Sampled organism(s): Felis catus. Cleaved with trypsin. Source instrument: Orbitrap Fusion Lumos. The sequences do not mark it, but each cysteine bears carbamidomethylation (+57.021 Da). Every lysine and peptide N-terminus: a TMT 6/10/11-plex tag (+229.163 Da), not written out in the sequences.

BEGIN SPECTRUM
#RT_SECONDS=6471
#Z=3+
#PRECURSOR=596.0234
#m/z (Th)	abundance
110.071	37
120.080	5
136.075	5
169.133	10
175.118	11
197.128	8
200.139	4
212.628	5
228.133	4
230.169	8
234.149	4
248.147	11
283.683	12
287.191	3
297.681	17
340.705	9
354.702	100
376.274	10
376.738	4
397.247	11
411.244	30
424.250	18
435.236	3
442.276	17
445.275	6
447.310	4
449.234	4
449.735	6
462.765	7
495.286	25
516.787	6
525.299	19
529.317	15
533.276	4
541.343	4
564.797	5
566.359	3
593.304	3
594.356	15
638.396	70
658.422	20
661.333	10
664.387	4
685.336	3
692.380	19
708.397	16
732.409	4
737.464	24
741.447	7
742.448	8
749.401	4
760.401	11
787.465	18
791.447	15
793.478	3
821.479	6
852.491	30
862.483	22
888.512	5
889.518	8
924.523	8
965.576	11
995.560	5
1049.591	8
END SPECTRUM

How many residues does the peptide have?
Residue count: 15.

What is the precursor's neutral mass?
(m/z − 1.00728) × 3 = 1785.048 Da.

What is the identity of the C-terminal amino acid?
Arginine, symbol R.

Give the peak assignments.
{"175.12": "y1", "442.28": "y4", "541.34": "y5", "638.40": "y6", "737.46": "y7", "852.49": "y8", "965.58": "y9", "287.19": "b1", "424.25": "b2", "212.63": "b2 2+", "495.29": "b3", "248.15": "b3 2+", "594.36": "b4", "297.68": "b4 2+", "708.40": "b5", "354.70": "b5 2+", "821.48": "b6", "411.24": "b6 2+", "1049.59": "b8", "525.30": "b8 2+", "516.79": "b8-NH3 2+", "566.36": "a4", "169.13": "internal VP-CO", "197.13": "internal VP", "200.14": "internal NL-CO", "228.13": "internal NL", "110.07": "immonium H", "230.17": "tag ion"}

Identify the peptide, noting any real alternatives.
GHAVNLLDVPVPVAR (confidence 0.99)

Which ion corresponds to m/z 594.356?
m/z 594.356, ion b4, the first 4 residues (GHAV), charge 1+.

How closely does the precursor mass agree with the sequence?
The calculated m/z comes out at 596.0227, for an error of +1.1 ppm.

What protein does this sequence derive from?
Dynamin-1-like protein (A0ABI7Y3G3), residues 685 to 699 (shared; other genes: 3).

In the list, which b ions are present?
b1, b2, b3, b4, b5, b6 and b8.